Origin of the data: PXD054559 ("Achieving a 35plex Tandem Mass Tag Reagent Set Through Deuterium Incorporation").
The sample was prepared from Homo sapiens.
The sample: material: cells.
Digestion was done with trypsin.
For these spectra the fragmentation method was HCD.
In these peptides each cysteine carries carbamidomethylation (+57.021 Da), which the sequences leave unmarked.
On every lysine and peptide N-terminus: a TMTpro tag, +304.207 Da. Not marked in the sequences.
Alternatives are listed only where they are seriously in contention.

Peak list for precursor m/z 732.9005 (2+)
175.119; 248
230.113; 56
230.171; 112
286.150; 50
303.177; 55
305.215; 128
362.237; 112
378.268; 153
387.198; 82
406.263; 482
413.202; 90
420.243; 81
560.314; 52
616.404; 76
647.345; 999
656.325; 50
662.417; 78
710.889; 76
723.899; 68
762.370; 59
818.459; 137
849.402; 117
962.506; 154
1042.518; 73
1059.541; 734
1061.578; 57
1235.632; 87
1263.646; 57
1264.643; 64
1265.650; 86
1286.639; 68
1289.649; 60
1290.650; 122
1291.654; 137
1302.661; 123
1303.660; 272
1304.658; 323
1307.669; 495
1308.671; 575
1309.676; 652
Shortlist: {"TPLSDSGVTQR": "high, 99%"}
PTMs: only the fixed ones; Theoretical neutral mass: 1463.7905 Da; Precursor error: -2.7 ppm; Matched intensity: 52%; Cleavages seen: 9 of 10; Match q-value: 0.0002; Species: Homo sapiens; Precursor neutral mass: 1463.786 Da; Order taken from the database: P2-L3
Peak assignments:
175.119; 248 = y1+
230.113; 56 = TQ internal
230.171; 112 = unassigned
286.150; 50 = y2-NH3+
303.177; 55 = y2+
305.215; 128 = whole tag
362.237; 112 = unassigned
378.268; 153 = a1+
387.198; 82 = y3-NH3+
406.263; 482 = b1+
413.202; 90 = PLSD internal
420.243; 81 = unassigned
560.314; 52 = y5+
616.404; 76 = b3+
647.345; 999 = y6+
656.325; 50 = unassigned
662.417; 78 = unassigned
710.889; 76 = unassigned
723.899; 68 = precursor-H2O++
762.370; 59 = y7+
818.459; 137 = b5+
849.402; 117 = y8+
962.506; 154 = b7+
1042.518; 73 = y10-NH3+
1059.541; 734 = y10+
1061.578; 57 = b8+
1235.632; 87 = unassigned
1263.646; 57 = unassigned
1264.643; 64 = unassigned
1265.650; 86 = unassigned
1286.639; 68 = unassigned
1289.649; 60 = unassigned
1290.650; 122 = unassigned
1291.654; 137 = unassigned
1302.661; 123 = unassigned
1303.660; 272 = unassigned
1304.658; 323 = unassigned
1307.669; 495 = unassigned
1308.671; 575 = unassigned
1309.676; 652 = unassigned